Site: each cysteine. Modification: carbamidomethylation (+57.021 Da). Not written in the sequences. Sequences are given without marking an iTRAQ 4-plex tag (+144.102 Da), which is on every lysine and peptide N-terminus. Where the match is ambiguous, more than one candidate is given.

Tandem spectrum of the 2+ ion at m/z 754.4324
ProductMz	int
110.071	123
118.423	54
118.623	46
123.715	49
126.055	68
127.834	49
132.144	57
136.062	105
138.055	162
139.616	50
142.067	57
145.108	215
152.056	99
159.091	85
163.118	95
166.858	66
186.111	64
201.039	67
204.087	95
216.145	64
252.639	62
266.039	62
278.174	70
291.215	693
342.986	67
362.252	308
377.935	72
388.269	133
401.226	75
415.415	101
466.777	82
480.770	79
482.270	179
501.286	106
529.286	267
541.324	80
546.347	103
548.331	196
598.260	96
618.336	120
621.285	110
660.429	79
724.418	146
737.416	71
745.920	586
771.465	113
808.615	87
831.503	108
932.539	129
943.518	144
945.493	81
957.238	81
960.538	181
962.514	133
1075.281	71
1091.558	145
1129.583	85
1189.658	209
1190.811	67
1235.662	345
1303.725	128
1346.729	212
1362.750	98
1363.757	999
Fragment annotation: 291.215 y1 +K | 362.252 y2 +A | 548.331 y3 +W | 962.514 y6 +REE | 1091.558 y7 +E | 546.347 b2 +KE | 831.503 b4 +RE | 960.538 b5 +E | 480.770 b5²⁺ | 945.493 y6-NH3 | 943.518 b5-NH3 | 1129.583 b6-NH3 | 932.539 a5 | 745.920 prec-NH3²⁺ | 159.091 immonium W | 145.108 tag ion
Candidate: KEREEWAK
Confidence: 99%
Modifications: only the fixed ones | Molecular formula: C59[13C]9H110N17[15N]3O18 | Monoisotopic mass: 1506.8520 Da | Precursor mass error: -1.2 ppm | Backbone bonds with an ion: 6 of 7 | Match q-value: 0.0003 | Measured neutral mass: 1506.850 Da

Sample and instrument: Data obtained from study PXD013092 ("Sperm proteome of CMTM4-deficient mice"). The origin of the sample is Mus musculus. Sample details: material: sperm; itraq mix: Cmtm4 knockout and wild type. Proteins were digested with trypsin. Data were collected on Q Exactive.